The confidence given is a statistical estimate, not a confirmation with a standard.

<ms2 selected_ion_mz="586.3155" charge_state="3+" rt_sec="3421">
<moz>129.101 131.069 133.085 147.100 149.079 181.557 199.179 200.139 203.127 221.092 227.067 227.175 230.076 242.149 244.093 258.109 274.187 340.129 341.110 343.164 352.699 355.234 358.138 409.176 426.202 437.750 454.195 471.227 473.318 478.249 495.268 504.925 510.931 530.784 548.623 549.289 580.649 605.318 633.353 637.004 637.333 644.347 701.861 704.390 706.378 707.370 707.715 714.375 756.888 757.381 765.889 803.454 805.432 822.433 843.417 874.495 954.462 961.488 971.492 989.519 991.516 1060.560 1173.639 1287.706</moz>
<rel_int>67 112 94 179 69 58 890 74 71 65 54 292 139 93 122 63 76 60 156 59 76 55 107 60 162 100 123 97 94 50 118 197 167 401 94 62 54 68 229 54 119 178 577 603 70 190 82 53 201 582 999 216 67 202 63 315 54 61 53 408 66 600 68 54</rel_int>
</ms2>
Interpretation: LLQDNIADAVAC[Carbamidomethyl]AKRV, very strong, 99%
Mods: carbamidomethylation on C12; Molecular formula: C74H129N23O24S; Monoisotopic mass: 1755.9302 Da; Intensity explained: 75%; Cleavages seen: 13 of 15; Protein match: Lysozyme C (LYZ, P61626); Organism: Homo sapiens
Matched peaks:
  274.187 y2
  473.318 y4
  633.353 y5
  704.390 y6
  352.699 y6^2
  803.454 y7
  874.495 y8
  437.750 y8^2
  989.519 y9
  495.268 y9^2
  1060.560 y10
  530.784 y10^2
  1173.639 y11
  644.347 y12^2
  701.861 y13^2
  765.889 y14^2
  510.931 y14^3
  822.433 y15^2
  548.623 y15^3
  227.175 b2
  355.234 b3
  756.888 y14-H2O^2
  757.381 y14-NH3^2
  199.179 a2
  580.649 precursor-NH3^3
  200.139 int(AK)
  230.076 int(DN)
  242.149 int(LQ)
  244.093 int(QD)
  258.109 int(ADA)
  343.164 int(DNI)
  358.138 int(QDN)

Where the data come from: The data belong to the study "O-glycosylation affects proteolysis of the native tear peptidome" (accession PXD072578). Sample organism: Homo sapiens. No digest: the peptides were measured without adding a protease. The peptide ions were fragmented by HCD; the mass spectrometer was Orbitrap Eclipse.